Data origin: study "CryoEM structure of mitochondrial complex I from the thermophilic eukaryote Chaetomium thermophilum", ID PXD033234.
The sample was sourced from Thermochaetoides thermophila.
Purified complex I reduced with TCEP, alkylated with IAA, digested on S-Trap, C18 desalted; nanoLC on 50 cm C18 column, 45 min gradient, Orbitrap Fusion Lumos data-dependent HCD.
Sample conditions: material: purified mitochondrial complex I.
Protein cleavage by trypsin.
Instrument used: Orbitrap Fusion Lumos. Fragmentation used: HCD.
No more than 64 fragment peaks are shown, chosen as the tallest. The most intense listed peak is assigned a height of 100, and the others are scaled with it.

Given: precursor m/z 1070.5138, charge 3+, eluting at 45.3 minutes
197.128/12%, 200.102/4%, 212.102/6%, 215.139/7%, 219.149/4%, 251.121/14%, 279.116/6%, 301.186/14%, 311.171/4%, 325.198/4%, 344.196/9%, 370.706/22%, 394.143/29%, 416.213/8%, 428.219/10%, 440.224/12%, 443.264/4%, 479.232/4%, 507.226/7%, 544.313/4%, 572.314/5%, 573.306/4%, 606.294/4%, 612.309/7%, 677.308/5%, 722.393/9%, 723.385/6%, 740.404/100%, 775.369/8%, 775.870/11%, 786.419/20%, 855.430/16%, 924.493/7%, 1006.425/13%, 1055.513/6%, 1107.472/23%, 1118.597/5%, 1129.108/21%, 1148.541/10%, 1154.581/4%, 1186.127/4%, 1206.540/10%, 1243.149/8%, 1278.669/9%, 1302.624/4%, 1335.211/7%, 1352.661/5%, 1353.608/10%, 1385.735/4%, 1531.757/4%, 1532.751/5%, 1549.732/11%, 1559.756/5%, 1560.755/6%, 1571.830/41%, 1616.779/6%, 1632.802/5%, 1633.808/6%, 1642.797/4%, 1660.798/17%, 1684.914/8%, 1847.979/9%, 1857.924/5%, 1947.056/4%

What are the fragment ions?
301.186: y3, 416.213: y4, 572.314: y5, 740.404: y7, 370.706: y7^2+, 855.430: y8, 428.219: y8^2+, 1006.425: y9, 1107.472: y10, 1206.540: y11, 1353.608: y12, 677.308: y12^2+, 1549.732: y14, 775.369: y14^2+, 1302.624: y23^2+, 279.116: b2, 394.143: b3, 507.226: b4, 606.294: b5, 1148.541: b9, 1559.756: b13, 1660.798: b14, 722.393: y7-18, 723.385: y7-17, 1642.797: b14-18, 251.121: a2, 479.232: a4, 1531.757: a13, 1632.802: a14, 197.128: int PV, 212.102: int PN, 215.139: int LT, 325.198: int PAR, 344.196: int PVF, 440.224: int DPAR, 443.264: int PVFV, 544.313: int PVFVT, 775.870: y14^2+ iso1, 1532.751: a13 iso1, 1560.755: b13 iso1, 1633.808: a14 iso1

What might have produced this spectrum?
MFDLVEEQRPNSLTPVFVTC(+47.98)DPARDGPK
Chance of being right: 0.90